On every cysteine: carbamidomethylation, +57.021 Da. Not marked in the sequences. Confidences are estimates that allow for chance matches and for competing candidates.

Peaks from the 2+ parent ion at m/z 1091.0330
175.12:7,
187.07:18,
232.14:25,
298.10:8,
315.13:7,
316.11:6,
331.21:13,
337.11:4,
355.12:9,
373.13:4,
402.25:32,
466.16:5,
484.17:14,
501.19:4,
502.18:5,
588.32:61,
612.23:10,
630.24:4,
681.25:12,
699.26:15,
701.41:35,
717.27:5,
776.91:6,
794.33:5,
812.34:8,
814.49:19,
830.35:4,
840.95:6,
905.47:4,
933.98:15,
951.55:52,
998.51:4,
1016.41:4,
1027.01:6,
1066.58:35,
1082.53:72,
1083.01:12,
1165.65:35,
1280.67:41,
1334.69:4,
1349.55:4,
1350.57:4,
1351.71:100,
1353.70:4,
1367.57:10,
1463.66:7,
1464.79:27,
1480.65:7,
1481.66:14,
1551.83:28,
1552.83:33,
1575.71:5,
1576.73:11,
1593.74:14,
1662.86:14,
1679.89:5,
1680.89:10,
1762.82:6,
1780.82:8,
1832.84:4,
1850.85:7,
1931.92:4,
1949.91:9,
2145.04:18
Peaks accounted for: 175.12 y1 +R | 232.14 y2 +G | 331.21 y3 +V | 402.25 y4 +A | 588.32 y5 +W | 701.41 y6 +I | 814.49 y7 +L | 951.55 y8 +H | 1066.58 y9 +D | 1165.65 y10 +V | 1280.67 y11 +D | 1351.71 y12 +A | 1464.79 y13 +I | 1551.83 y14 +S | 1679.89 y15 +Q | 187.07 b2 +EG | 316.11 b3 +E | 373.13 b4 +G | 502.18 b5 +E | 630.24 b6 +Q | 717.27 b7 +S | 830.35 b8 +I | 1016.41 b10 +AD | 1367.57 b13 +VDH | 1480.65 b14 +L | 1593.74 b15 +I | 1850.85 b17 +WA | 1949.91 b18 +V | 1334.69 y12-NH3 | 1662.86 y15-NH3 | 298.10 b3-H2O | 355.12 b4-H2O | 484.17 b5-H2O | 612.23 b6-H2O | 699.26 b7-H2O | 812.34 b8-H2O | 1349.55 b13-H2O | 1832.84 b17-H2O | 1931.92 b18-H2O | 315.13 GEQ internal | 1552.83 y14 M+1 | 1680.89 y15 M+1
Sequence: EGEGEQSIADVDHLIWAVGR (99%)
Monoisotopic mass: 2180.0498 Da; Intensity explained: 76%; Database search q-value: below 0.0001; Observed mass: 2180.051 Da; Residues the ladder does not order: E1-G2

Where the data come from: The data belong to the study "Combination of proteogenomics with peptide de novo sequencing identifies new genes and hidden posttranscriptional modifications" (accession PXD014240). The sample derives from Sordaria macrospora. The sample: strain: R19027 (wild type); genotype: wild type; genome: PRJNA391581; material: mycelium; time: 7 days; medium: BMM liquid medium; method: trypsin digestion, pH 8. The digestion used trypsin.